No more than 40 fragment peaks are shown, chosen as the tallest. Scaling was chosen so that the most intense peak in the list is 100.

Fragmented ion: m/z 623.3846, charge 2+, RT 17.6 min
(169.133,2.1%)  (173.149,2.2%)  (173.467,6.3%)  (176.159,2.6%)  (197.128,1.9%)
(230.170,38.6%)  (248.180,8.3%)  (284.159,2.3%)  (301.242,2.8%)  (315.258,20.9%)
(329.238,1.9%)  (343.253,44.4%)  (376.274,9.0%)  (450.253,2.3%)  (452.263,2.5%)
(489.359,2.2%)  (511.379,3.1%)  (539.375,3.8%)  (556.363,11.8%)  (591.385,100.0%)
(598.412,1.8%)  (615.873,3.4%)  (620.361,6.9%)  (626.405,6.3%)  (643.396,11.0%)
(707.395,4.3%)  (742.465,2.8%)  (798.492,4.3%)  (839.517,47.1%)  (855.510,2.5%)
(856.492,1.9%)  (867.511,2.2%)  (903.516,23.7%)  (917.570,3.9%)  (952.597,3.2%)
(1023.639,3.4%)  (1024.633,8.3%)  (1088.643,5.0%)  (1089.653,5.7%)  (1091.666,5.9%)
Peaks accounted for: [(230.170, "intact tag"), (284.159, "internal-PVS"), (315.258, "a1"), (343.253, "b1"), (376.274, "y1"), (452.263, "y6^2"), (511.379, "a3"), (539.375, "b3"), (556.363, "y3-CH4SO"), (591.385, "precursor-CH4SO^2"), (598.412, "a4"), (620.361, "y3"), (626.405, "b4"), (643.396, "y4-CH4SO"), (707.395, "y4"), (742.465, "y5-CH4SO"), (839.517, "y6-CH4SO"), (903.516, "y6")]
Sequence: (tmt)-LPVSPM(ox)K(tmt)
Confidence: 95%
Could also be: nothing close
PTMs: a TMT 6/10/11-plex tag on the N-terminus, oxidation on M6 and a TMT 6/10/11-plex tag on K7
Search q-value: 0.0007
From protein: Uncharacterized protein (CTHT_0022920, G0S4I2)
Organism: Chaetomium thermophilum
Residues whose order the peaks leave open: P2-V3, P5-M6

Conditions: organism=Thermochaetoides thermophila. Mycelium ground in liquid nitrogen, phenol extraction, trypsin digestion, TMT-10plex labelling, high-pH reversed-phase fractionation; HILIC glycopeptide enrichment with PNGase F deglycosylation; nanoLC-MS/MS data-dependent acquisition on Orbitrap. Sample details: strain: CGMCC 3.17990; material: mycelium; medium: CCM medium; time: 3 days growth; temperature: 30, 50 and 55 °C mixed in one TMT set; fraction: 5. The protein sample was treated with trypsin for digestion. Instrument: Q Exactive Plus (fragmentation by HCD).